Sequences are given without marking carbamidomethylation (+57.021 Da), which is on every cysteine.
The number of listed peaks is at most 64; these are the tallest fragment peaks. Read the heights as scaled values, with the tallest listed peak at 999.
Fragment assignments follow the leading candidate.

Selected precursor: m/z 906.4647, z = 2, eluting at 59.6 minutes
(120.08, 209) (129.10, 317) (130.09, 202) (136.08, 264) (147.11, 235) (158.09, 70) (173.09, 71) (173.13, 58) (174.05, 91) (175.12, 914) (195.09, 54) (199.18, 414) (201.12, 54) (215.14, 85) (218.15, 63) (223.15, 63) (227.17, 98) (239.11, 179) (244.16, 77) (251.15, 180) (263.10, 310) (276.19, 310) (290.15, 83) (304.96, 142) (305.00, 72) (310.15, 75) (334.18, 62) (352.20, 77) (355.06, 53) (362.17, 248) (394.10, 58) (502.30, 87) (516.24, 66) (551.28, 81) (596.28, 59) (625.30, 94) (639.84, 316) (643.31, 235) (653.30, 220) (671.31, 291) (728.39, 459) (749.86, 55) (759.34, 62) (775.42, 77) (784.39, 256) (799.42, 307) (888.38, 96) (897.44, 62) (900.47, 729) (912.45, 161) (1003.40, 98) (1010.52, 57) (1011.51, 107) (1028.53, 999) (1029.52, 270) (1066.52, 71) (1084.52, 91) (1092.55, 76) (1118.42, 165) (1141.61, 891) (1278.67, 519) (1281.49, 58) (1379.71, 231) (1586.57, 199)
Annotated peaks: 175.12 is y1 | 290.15 is y2 | 502.30 is y4 | 728.39 is y6 | 799.42 is y7 | 900.47 is y8 | 1028.53 is y9 | 1141.61 is y10 | 1278.67 is y11 | 639.84 is y11++ | 1379.71 is y12 | 775.42 is y14++ | 263.10 is b2 | 362.17 is b3 | 671.31 is b6 | 784.39 is b7 | 912.45 is b8 | 1084.52 is b10 | 158.09 is y1-NH3 | 1010.52 is y9-H2O | 1011.51 is y9-NH3 | 516.24 is b5-H2O | 653.30 is b6-H2O | 1066.52 is b10-H2O | 334.18 is a3 | 173.09 is internal AT | 223.15 is internal HL-CO | 239.11 is internal TH | 251.15 is internal HL | 310.15 is internal ATH | 352.20 is internal THL | 120.08 is immonium F
Potential peptides:
  FDVATHLQTAPELVDR (confidence 99%)
Mods: none
Chemical formula: C80H126N22O26
Calculated monoisotopic mass: 1810.9214 Da
Precursor mass error: -3.6 ppm
Bond coverage: 12 of 15
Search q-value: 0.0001
Taxon: Mus musculus
Measured neutral mass: 1810.915 Da

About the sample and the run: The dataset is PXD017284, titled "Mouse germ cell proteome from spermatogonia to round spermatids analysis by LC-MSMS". The sample under study is from Mus musculus. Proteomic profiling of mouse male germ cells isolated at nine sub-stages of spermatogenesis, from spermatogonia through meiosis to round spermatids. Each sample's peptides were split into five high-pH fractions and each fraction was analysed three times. Sample details: material: male germ cells; fraction: fraction 2. Proteins were digested with trypsin. Acquisition details: instrument Q Exactive HF, fragmentation HCD.